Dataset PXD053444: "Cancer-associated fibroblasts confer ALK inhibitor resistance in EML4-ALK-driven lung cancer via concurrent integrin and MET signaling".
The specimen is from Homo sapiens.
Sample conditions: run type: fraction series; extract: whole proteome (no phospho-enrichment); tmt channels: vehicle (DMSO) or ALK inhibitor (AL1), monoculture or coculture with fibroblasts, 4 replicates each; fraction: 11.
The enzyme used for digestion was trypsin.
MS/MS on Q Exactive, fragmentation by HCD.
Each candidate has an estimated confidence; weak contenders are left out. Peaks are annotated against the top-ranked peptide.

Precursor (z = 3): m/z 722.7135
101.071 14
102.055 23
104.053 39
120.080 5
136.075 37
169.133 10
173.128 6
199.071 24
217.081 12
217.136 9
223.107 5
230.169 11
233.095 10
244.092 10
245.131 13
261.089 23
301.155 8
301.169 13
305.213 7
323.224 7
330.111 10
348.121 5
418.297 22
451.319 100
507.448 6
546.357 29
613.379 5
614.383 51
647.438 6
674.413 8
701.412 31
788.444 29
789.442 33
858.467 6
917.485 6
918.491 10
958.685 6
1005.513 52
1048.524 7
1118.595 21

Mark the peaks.
y1 +K(+304.21) = 451.319; y2 +Y = 614.383; y3 +S = 701.412; y4 +S = 788.444; y5 +E = 917.485; y6 +M = 1048.524; b1 +(+304.21)-L = 418.297; b2 +Q = 546.357; b3 +Q = 674.413; b4 +D = 789.442; b6 +SE = 1005.513; b7 +I = 1118.595; b5-H2O = 858.467; int(SE-H2O) = 199.071; int(SE) = 217.081; int(IM-CO) = 217.136; int(ME-CO) = 233.095; int(QD) = 244.092; int(IM) = 245.131; int(ME) = 261.089; int(MES-H2O) = 330.111; int(MES) = 348.121; Q immonium = 101.071; E immonium = 102.055; M immonium = 104.053; Y immonium = 136.075; whole tag = 305.213

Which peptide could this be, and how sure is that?
(+304.21)-LQQDSEIMESSYK(+304.21)
Probability: 99%

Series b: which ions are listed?
b1, b2, b3, b4, b6 and b7.

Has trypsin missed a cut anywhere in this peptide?
Count: 0.

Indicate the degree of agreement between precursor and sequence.
The computed m/z is 722.7130; the error is therefore +0.7 ppm.